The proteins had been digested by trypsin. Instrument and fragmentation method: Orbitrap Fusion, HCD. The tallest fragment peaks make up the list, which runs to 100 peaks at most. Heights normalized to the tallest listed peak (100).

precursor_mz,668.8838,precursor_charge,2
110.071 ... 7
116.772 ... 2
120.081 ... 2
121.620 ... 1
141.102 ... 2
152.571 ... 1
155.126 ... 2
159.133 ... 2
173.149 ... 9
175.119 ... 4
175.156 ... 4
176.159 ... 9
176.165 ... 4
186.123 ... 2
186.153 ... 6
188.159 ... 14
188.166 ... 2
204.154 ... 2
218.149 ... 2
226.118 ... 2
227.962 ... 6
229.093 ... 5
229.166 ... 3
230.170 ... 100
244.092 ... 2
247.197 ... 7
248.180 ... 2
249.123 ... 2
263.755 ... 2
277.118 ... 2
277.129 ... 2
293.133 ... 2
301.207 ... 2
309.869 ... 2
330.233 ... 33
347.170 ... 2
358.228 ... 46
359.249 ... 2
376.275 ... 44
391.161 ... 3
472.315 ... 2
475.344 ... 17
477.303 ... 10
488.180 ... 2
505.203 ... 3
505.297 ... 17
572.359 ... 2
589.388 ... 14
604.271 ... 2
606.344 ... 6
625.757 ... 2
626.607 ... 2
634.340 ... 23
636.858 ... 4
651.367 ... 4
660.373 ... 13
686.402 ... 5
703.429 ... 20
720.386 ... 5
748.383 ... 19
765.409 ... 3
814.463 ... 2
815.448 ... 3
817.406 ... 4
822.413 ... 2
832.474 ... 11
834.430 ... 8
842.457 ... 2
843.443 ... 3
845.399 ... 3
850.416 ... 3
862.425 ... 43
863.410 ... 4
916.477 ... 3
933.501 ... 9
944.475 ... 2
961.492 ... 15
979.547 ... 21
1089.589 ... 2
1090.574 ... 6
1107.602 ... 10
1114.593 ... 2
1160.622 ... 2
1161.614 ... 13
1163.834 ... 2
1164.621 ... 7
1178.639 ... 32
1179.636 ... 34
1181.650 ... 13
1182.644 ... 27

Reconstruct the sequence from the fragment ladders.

The uncharged mass of the precursor at m/z 668.8838 (2+) is 1335.753 Da.

Reading the y ions from the C-terminus, with water plus a proton (19.018) as the start:
y1 376.275: +357.257 = K(+229.16)
y2 475.344: +99.069 = V
y3 589.388: +114.044 = N
y4 703.429: +114.041 = N
y5 832.474: +129.045 = E
y6 979.547: +147.073 = F
Remainder from the last y ion to MH+: 357.21 = Q with the terminal +229.16

Series: b; read from: N-terminus; start: a proton (1.007):
b1 358.228: +357.221 = Q with the terminal +229.16
b2 505.297: +147.069 = F
b3 634.340: +129.043 = E
b4 748.383: +114.043 = N
b5 862.425: +114.042 = N
b6 961.492: +99.067 = V
Spacing between the final b ion and MH+ minus water: 357.26 = K(+229.16)

matched_peptide = (+229.16)-QFENNVK(+229.16); calculated_mass = 1335.755 Da.

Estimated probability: 99%
Marked peaks: immonium F = 120.08, internal NN = 229.09, whole tag = 230.17, internal EN = 244.09, internal FE-CO = 249.12, internal FE = 277.12, a1 = 330.23, b1 = 358.23, y1-NH3 = 359.25, y1 = 376.28, internal FEN = 391.16, y2 = 475.34, a2 = 477.30, internal FENN = 505.20, b2 = 505.30, y3-NH3 = 572.36, y3 = 589.39, a3 = 606.34, b3 = 634.34, parent-NH3++ = 660.37, y4-NH3 = 686.40, y4 = 703.43, a4 = 720.39, b4 = 748.38, y5-H2O = 814.46, y5-NH3 = 815.45, y5 = 832.47, a5 = 834.43, b5-NH3 = 845.40, b5 = 862.43, a6 = 933.50, b6-NH3 = 944.48, b6 = 961.49, y6 = 979.55